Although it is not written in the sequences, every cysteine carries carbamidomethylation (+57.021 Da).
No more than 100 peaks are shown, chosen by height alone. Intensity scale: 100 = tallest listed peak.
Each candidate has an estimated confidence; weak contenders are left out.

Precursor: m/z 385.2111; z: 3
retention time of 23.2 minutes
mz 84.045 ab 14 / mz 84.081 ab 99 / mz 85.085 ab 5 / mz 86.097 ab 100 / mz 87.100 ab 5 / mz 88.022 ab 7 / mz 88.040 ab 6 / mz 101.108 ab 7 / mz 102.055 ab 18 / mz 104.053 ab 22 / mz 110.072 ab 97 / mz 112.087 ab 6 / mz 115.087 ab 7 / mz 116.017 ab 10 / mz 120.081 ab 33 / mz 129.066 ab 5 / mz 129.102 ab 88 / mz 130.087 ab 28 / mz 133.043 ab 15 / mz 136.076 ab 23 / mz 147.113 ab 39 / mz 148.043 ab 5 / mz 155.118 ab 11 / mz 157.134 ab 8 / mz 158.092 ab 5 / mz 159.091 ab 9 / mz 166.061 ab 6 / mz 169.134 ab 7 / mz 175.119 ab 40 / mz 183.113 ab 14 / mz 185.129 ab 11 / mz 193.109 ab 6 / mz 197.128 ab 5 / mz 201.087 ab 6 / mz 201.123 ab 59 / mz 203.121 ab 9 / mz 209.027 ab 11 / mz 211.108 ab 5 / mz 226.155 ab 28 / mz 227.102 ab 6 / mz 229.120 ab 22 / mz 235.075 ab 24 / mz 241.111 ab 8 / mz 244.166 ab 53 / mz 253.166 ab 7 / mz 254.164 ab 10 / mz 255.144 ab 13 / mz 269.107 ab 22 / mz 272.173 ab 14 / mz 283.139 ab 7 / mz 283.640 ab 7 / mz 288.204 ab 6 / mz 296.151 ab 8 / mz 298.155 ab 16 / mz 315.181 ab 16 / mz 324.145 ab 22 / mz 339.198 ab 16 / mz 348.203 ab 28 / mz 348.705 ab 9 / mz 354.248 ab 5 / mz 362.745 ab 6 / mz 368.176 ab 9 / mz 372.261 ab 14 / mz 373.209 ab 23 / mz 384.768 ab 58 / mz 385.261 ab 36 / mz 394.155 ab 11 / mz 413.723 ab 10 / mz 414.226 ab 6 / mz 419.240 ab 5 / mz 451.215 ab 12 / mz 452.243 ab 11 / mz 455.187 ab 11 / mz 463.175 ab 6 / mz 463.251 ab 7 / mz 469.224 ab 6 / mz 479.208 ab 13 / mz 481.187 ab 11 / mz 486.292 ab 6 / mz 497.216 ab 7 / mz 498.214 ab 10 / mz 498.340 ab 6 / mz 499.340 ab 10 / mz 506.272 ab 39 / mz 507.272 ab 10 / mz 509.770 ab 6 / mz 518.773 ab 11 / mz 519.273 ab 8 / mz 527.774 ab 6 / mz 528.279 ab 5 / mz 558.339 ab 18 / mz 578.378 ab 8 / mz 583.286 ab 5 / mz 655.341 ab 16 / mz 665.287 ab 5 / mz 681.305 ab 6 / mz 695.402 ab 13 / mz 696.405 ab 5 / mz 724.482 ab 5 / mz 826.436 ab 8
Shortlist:
- VEVMHWKPK (confidence 99%)
PTMs: none; Cleavages seen: 8 of 8; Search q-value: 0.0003; Source protein: procollagen-proline 4-dioxygenase (M513_11518, A0A085LRK3); Species: Trichuris suis; Precursor neutral mass: 1152.611 Da
Fragment assignments: immonium K-NH3 84.081, immonium H 110.072, y(1)-H2O 129.102, a(2) 201.123, y(2) 244.166, y(1) 147.113, y(1)-NH3 130.087, y(5)++ 348.203, y(2)-H2O 226.155, b(2) 229.120, immonium M 104.053, y(4) 558.339, immonium E 102.055, immonium E-H2O 84.045, y(3) 372.261, y(5) 695.402, y(8)-H2O++ 518.773, internal HWK 452.243, internal MHW 455.187, y(6)++ 413.723, immonium W 159.091, y(5)++ isotope 348.705, internal VMH 368.176, y(6) 826.436, y(8)-H2O++ isotope 519.273, immonium K 101.108, internal EVMH 497.216, y(8)++ 527.774, y(6)++ isotope 414.226, y(8)++ isotope 528.279, y(3)-H2O 354.248, y(5) isotope 696.405, immonium K-NH3 isotope 85.085, b(2)-H2O 211.108

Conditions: The sample is from Trichuris suis. The protease used was trypsin. Instrument used: Q Exactive.